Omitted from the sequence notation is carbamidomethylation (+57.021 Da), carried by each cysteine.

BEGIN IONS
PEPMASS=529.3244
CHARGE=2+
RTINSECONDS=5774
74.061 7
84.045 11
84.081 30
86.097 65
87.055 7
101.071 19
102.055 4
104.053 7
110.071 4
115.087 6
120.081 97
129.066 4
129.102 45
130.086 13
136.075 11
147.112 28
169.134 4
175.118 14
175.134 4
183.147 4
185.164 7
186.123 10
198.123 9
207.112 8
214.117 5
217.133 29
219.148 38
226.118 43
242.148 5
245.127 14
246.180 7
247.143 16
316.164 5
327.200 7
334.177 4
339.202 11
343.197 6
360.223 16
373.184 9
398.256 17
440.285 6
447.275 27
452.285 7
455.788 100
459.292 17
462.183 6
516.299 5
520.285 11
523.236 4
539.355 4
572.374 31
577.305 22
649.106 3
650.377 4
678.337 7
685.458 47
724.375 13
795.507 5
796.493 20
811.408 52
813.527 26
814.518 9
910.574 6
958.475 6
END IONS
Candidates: {"FPQLLVNVK": "99%"}
Formula: C51H84N12O12
Calculated mass: 1056.6332 Da
Backbone bonds with an ion: 8 of 8
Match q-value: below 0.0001
Species: Bacillus atrophaeus
Ion assignments: 84.05 is immonium Q-NH3, 84.08 is immonium K-NH3, 86.10 is immonium L/I, 87.06 is immonium N, 101.07 is immonium Q, 120.08 is immonium F, 129.10 is y1-H2O, 130.09 is y1-NH3, 147.11 is y1, 186.12 is internal VN-CO, 198.12 is internal PQ-CO, 214.12 is internal VN, 217.13 is a2, 226.12 is internal PQ, 242.15 is internal QL, 245.13 is b2, 246.18 is y2, 327.20 is internal LVN, 339.20 is internal PQL, 343.20 is y3-NH3, 360.22 is y3, 373.18 is b3, 440.29 is internal LLVN, 447.28 is y8-NH3++, 452.29 is internal PQLL, 455.79 is y8++, 459.29 is y4, 572.37 is y5, 685.46 is y6, 796.49 is y7-NH3, 910.57 is y8
Probable co-eluting peptide: VFSFGPTFR [z=2] - 175.12 is y1, 247.14 is b2, 334.18 is b3, 520.29 is y4, 577.31 is y5, 724.38 is y6, 811.41 is y7, 958.48 is y8

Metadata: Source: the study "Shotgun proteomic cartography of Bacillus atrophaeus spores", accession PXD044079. In terms of species, the sample is from Bacillus atrophaeus ATCC 9372. Experimental condition: strain: ATCC 9372; material: spores; extract: SDS-PAGE single band, trypsin digest. Peptides were generated by digestion with trypsin. Mass spectrometer: Q Exactive HF.